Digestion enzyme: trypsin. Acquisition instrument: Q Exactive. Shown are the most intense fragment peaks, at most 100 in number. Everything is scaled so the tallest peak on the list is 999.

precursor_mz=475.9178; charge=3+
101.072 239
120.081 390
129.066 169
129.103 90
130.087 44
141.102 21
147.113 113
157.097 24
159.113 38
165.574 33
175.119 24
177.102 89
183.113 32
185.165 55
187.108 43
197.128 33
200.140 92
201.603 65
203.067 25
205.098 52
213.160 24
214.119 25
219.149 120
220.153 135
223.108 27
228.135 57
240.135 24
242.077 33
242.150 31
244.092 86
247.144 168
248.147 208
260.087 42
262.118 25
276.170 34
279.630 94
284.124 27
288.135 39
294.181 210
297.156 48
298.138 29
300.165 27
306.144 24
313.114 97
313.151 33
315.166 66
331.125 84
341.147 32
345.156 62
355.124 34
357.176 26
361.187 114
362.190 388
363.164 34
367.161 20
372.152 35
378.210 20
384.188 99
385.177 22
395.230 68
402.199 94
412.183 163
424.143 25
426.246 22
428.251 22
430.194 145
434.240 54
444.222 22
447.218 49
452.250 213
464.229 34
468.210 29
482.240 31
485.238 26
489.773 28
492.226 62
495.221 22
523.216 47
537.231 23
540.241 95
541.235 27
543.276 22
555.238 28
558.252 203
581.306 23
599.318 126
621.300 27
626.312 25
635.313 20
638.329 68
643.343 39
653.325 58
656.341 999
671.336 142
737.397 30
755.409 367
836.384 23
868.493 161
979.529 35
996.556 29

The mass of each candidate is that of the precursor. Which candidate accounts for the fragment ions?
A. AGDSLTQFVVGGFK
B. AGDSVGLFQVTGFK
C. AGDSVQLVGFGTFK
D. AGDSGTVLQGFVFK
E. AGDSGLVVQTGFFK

C = AGDSVQLVGFGTFK.

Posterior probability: 0.99
Annotation: 147.11 (y1+ +K); 294.18 (y2+ +F); 395.23 (y3+ +T); 452.25 (y4+ +G); 599.32 (y5+ +F); 300.17 (y5++); 656.34 (y6+ +G); 755.41 (y7+ +V); 378.21 (y7++); 868.49 (y8+ +L); 996.56 (y9+ +Q); 129.07 (b2+ +AG); 244.09 (b3+ +D); 331.13 (b4+ +S); 430.19 (b5+ +V); 558.25 (b6+ +Q); 671.34 (b7+ +L); 129.10 (y1-H2O+); 130.09 (y1-NH3+); 276.17 (y2-H2O+); 434.24 (y4-H2O+); 581.31 (y5-H2O+); 638.33 (y6-H2O+); 737.40 (y7-H2O+); 979.53 (y9-NH3+); 489.77 (y9-H2O++); 313.11 (b4-H2O+); 412.18 (b5-H2O+); 540.24 (b6-H2O+); 653.33 (b7-H2O+); 101.07 (a2+); 402.20 (a5+); 643.34 (a7+); 157.10 (int. VG); 159.11 (int. SV-CO); 177.10 (int. GF-CO); 185.17 (int. LV-CO); 187.11 (int. SV); 200.14 (int. VQ-CO); 203.07 (int. DS); 205.10 (int. GF); 213.16 (int. LV); 228.14 (int. VQ); 242.08 (int. GDS-H2O); 242.15 (int. QL); 260.09 (int. GDS); 262.12 (int. GFG); 288.14 (int. FGT-H2O); 297.16 (int. SVQ-H2O); 306.14 (int. FGT); 315.17 (int. SVQ); 361.19 (int. VGFG); 363.16 (int. GFGT); 428.25 (int. SVQL); 120.08 (imm. F); 541.24 (b6-H2O+ isotope)